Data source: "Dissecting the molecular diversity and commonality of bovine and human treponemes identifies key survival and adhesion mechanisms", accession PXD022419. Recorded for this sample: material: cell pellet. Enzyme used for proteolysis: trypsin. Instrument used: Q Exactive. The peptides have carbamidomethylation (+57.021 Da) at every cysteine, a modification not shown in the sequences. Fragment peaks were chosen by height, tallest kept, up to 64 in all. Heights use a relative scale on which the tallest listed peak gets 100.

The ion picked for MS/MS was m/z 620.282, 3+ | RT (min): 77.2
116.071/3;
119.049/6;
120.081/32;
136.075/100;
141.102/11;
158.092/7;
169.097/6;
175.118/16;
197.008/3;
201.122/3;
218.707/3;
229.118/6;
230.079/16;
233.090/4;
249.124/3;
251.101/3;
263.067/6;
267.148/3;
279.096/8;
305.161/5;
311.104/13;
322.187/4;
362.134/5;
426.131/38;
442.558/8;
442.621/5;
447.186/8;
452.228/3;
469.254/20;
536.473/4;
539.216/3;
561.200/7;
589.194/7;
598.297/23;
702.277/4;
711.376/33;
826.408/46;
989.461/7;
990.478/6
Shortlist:
* YM(+15.99)DYLPAYDLEFFR (99%)
Theoretical neutral mass: 1857.8284 Da
Share of listed intensity explained: 87%
Bonds covered: 11 of 13
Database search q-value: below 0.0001
Protein match: Glutaconyl-CoA decarboxylase subunit alpha (HMPREF9195_01433, A0AA87TER5)
Protein positions: 281-294
Precursor neutral mass: 1857.824 Da
Marked peaks:
120.081 → immonium F
136.075 → immonium Y
141.102 → internal-PA-CO
158.092 → y(1)-NH3
169.097 → internal-PA
175.118 → y(1)
201.122 → internal-DL-CO
229.118 → internal-DL
251.101 → internal-DY-CO
263.067 → internal-M(+15.99)D
279.096 → internal-DY
305.161 → y(2)-NH3
311.104 → b(2)
322.187 → y(2)
362.134 → b(3)-CH4SO
426.131 → b(3)
447.186 → internal-PAYD
452.228 → y(3)-NH3
469.254 → y(3)
539.216 → internal-M(+15.99)DYL
561.200 → a(4)
589.194 → b(4)
598.297 → y(4)
702.277 → b(5)
711.376 → y(5)
826.408 → y(6)
989.461 → y(7)